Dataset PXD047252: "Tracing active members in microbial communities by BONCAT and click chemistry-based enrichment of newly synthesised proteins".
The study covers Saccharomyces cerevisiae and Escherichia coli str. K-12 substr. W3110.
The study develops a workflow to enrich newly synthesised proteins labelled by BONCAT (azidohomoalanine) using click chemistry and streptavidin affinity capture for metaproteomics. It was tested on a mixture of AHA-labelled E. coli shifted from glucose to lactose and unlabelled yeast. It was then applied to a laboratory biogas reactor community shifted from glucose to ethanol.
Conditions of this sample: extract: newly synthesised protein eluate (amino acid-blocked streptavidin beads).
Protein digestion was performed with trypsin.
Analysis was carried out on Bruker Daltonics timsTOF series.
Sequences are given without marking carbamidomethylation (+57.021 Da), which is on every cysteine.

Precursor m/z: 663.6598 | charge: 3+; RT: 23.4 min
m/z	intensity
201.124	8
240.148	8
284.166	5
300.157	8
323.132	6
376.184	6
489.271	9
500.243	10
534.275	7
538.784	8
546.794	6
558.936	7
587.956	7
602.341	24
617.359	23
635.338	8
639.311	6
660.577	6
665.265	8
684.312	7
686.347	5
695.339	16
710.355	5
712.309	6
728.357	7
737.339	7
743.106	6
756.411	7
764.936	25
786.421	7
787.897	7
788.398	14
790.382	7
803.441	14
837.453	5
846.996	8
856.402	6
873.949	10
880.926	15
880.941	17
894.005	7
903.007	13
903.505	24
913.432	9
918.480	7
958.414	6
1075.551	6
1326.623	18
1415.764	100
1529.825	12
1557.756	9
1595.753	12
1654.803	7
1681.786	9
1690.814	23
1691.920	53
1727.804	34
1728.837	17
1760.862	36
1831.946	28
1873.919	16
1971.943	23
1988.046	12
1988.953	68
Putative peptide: N[+0.9840]LADGKGAADGTNWKIDNK
Confidence: 98%
Elemental formula: C84H133N25O31
Theoretical neutral mass: 1987.9599 Da
Precursor mass error: -1.2 ppm
Matched intensity: 34%
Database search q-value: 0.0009
Source protein: D-galactose/methyl-galactoside binding periplasmic protein MglB (mglB, P0AEE5)
Protein's organism: Escherichia coli
Explained peaks: y3 = 376.184, y4 = 489.271, y5 = 617.359, y6 = 803.441, y9 = 1075.551, y13(2+) = 695.339, y15(2+) = 787.897, y17 = 1760.862, y17(2+) = 880.926, y18 = 1873.919, b3 = 300.157, b8 = 728.357, b17 = 1728.837, y6-NH3 = 786.421, y13-H2O(2+) = 686.347, y15-NH3 = 1557.756, b7-H2O = 639.311, b8-H2O = 710.355, b16-H2O = 1595.753, b17-NH3(2+) = 856.402, b18-NH3(2+) = 913.432, a2 = 201.124, precursor = 1988.953